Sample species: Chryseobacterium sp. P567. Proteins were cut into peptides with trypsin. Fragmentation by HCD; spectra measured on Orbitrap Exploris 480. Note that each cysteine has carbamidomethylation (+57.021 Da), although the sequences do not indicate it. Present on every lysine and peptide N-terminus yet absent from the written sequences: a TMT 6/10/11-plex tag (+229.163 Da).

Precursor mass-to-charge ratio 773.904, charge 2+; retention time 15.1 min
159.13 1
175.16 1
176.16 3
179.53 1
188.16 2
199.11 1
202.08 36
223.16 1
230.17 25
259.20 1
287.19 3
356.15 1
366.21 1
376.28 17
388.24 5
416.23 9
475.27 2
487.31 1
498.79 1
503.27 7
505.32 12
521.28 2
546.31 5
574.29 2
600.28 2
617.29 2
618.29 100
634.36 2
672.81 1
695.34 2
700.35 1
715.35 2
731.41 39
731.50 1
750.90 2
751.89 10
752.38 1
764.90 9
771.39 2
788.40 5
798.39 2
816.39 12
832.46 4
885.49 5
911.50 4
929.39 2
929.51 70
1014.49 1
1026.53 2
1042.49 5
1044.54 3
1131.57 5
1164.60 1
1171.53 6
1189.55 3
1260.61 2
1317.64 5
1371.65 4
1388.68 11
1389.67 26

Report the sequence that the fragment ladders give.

The precursor m/z of 773.904 at charge 2+ translates to a neutral mass of 1545.793 Da.

Stepping through the y ions from the C-terminus, beginning from water plus a proton (19.018):
y1 376.28: +357.26 = K(+229.16)
y2 505.32: +129.04 = E
y3 634.36: +129.04 = E
y4 731.41: +97.05 = P
y5 832.46: +101.05 = T
y6 929.51: +97.05 = P
y7 1044.54: +115.03 = D
y8 1131.57: +87.03 = S
y9 1260.61: +129.04 = E
Difference between MH+ and the last y ion: 286.19 = G with the terminal +229.16

b ladder from the N-terminus, baseline proton = 1.007:
b1 287.19: +286.18 = G with the terminal +229.16
b2 416.23: +129.04 = E
b3 503.27: +87.04 = S
b4 618.29: +115.02 = D
b5 715.35: +97.06 = P
b6 816.39: +101.04 = T
b8 1042.49: +226.10 = tentatively E + P, order unknown
b9 1171.53: +129.04 = E
Interval from the last b ion to the full peptide (MH+ less H2O): 357.26 = K(+229.16)

The spectrum is assigned to GESDPTPEEK, calculated mass 1545.793 Da.

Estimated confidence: 0.99
Fragment ions: int. PT = 199.11 | whole tag = 230.17 | a1 = 259.20 | b1 = 287.19 | int. PEE = 356.15 | y1 = 376.28 | a2 = 388.24 | b2 = 416.23 | a3 = 475.27 | y2-H2O = 487.31 | b3 = 503.27 | y2 = 505.32 | b4-H2O = 600.28 | b4 = 618.29 | y3 = 634.36 | b5 = 715.35 | y4 = 731.41 | parent-H2O 2+ = 764.90 | a6 = 788.40 | b6-H2O = 798.39 | b6 = 816.39 | y5 = 832.46 | y6-H2O = 911.50 | y6 = 929.51 | a8 = 1014.49 | y7-H2O = 1026.53 | b8 = 1042.49 | y7 = 1044.54 | y8 = 1131.57 | b9 = 1171.53 | y9 = 1260.61